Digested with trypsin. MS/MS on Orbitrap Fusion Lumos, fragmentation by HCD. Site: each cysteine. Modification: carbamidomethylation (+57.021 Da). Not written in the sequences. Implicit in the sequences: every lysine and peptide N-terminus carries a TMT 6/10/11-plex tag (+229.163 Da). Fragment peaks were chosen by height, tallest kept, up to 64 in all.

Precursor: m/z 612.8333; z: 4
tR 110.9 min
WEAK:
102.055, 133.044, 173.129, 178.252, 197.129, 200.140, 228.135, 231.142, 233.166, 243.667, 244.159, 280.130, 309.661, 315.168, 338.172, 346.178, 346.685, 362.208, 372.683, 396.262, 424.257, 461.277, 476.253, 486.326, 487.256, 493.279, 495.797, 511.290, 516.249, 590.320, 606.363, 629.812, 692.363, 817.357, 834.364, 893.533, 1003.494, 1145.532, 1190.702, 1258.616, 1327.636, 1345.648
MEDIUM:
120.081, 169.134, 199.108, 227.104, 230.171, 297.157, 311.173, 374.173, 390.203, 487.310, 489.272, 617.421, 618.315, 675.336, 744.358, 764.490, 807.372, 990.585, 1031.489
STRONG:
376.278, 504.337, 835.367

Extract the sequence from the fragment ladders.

Given a precursor m/z of 612.8333 and a charge of 4+, the neutral mass equals 2447.304 Da.

y series read C-terminus first; origin at water plus a proton (19.018):
y1 376.278: +357.260 = K(+229.16)
y2 504.337: +128.059 = Q
y3 617.421: +113.084 = L/I
y4 764.490: +147.069 = F
y5 893.533: +129.043 = E
y6 990.585: +97.052 = P
y8 1190.702: +200.117 = a gap consistent with L/I + S, or T + V
Subtract the last y ion from the whole peptide (MH+): 1257.61 = an open gap

b series (read from the N-terminus; start 1.007, a proton):
b1 390.203: +389.196 = C(+57.02) with the terminal +229.16
b2 489.272: +99.069 = V
b3 618.315: +129.043 = E
b4 675.336: +57.021 = G
b5 835.367: +160.031 = C(+57.02)
b7 1031.489: +196.122 = a gap consistent with P + V
b8 1145.532: +114.043 = N
b9 1258.616: +113.084 = L/I
b10 1345.648: +87.032 = S

b 1345.648 plus y 990.585 differs from the neutral mass plus two protons by 113.09 = L/I

Combined: CVEGC[196.122]NLSLPEFLQK. These steps give only the mass of each gap. L = Leu or Ile.

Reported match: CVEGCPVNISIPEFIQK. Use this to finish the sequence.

Gap 196.122 -> PV (196.121)
The whole peptide comes to 2447.296 Da, against 2447.304 measured.

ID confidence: firm
Identified fragments: 102.06 is imm E, 120.08 is imm F, 133.04 is imm C(cam), 169.13 is internal PV-CO, 197.13 is internal PV, 199.11 is internal PE-CO, 200.14 is internal NI-CO, 227.10 is internal PE, 228.14 is internal NI, 230.17 is tag ion, 244.16 is y2-NH3^2+, 297.16 is internal NIS-H2O, 311.17 is internal PVN, 315.17 is internal NIS, 362.21 is a1, 374.17 is internal PEF, 376.28 is y1, 390.20 is b1, 424.26 is internal PVNI, 461.28 is a2, 486.33 is y2-H2O, 487.26 is internal IPEF, 487.31 is y2-NH3, 489.27 is b2, 495.80 is y6^2+, 504.34 is y2, 511.29 is internal PVNIS, 590.32 is a3, 617.42 is y3, 618.32 is b3, 675.34 is b4, 764.49 is y4, 807.37 is a5, 817.36 is b5-H2O, 835.37 is b5, 893.53 is y5, 990.59 is y6, 1003.49 is a7, 1031.49 is b7, 1145.53 is b8, 1190.70 is y8, 1258.62 is b9, 1327.64 is b10-H2O, 1345.65 is b10